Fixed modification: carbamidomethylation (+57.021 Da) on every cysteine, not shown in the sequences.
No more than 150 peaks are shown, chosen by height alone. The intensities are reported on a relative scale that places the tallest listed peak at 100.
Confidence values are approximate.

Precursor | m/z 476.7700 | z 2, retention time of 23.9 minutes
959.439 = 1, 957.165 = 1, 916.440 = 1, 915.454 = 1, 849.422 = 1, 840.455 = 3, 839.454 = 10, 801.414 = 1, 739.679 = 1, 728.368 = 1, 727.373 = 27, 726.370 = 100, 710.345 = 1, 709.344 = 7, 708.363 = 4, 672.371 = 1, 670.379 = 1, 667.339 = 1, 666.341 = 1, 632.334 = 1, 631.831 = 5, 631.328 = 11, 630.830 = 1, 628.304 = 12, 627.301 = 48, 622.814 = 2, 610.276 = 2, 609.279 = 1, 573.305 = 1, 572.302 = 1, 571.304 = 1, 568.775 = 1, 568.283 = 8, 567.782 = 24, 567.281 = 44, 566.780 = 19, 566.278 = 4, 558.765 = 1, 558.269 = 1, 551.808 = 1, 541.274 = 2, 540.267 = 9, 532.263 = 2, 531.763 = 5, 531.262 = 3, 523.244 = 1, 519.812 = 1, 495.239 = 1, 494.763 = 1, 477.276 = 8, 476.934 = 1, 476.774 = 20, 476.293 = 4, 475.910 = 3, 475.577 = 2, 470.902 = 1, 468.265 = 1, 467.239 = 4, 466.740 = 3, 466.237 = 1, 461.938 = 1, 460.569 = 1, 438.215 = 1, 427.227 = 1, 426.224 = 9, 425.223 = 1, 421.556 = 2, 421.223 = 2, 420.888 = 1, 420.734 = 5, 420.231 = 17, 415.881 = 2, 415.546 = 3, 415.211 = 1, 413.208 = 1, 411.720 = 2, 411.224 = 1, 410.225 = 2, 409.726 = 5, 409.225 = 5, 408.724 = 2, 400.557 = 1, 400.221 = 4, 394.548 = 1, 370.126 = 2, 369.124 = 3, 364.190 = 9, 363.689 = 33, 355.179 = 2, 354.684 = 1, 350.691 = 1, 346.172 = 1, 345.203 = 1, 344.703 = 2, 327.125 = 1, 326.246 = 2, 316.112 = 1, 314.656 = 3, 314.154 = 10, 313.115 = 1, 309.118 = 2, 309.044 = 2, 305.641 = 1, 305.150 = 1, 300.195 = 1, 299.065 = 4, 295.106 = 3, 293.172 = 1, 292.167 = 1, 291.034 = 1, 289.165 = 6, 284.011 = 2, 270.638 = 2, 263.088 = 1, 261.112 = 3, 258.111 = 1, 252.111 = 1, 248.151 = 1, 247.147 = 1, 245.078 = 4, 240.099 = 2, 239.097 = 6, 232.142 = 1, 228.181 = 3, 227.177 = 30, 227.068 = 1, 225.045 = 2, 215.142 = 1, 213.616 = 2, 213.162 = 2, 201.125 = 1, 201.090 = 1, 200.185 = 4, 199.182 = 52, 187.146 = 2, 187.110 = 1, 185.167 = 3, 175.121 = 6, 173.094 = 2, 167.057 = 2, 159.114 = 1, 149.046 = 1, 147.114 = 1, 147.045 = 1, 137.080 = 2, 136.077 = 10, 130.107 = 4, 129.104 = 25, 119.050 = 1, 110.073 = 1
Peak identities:
175.121: y1 +R
232.142: y2 +G
289.165: y3 +G
426.224: y4 +H
213.616: y4²⁺
540.267: y5 +N
270.638: y5²⁺
627.301: y6 +S
314.154: y6²⁺
726.370: y7 +V
363.689: y7²⁺
839.454: y8 +I
420.231: y8²⁺
227.177: b2 +II
326.246: b3 +V
523.244: y5-NH3
610.276: y6-NH3
305.150: y6-H2O²⁺
305.641: y6-NH3²⁺
708.363: y7-H2O
709.344: y7-NH3
354.684: y7-H2O²⁺
355.179: y7-NH3²⁺
411.720: y8-NH3²⁺
199.182: a2
468.265: p-NH3²⁺
476.774: p²⁺
159.114: internal VS-CO
185.167: internal IV-CO
187.110: internal VS
213.162: internal IV
252.111: internal NH
300.195: internal IVS
438.215: internal VSNH
110.073: imm. H
200.185: a2 iso1
228.181: b2 iso1
314.656: y6²⁺ iso1
364.190: y7²⁺ iso1
420.734: y8²⁺ iso1
427.227: y4 iso1
477.276: p²⁺ iso1
541.274: y5 iso1
628.304: y6 iso1
710.345: y7-NH3 iso1
727.373: y7 iso1
840.455: y8 iso1
Top candidate: IIVSNHGGR
Chance of being right: 0.90
Modifications: none
Formula: C40H69N15O12
Calculated monoisotopic mass: 951.5250 Da
Error: +0.5 ppm
Intensity explained: 61%
Backbone bonds with an ion: 8 of 8
Species: Homo sapiens
Observed mass: 951.525 Da
Stretches of unproven order: none

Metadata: The origin of the sample is Homo sapiens. The method of fragmentation was HCD.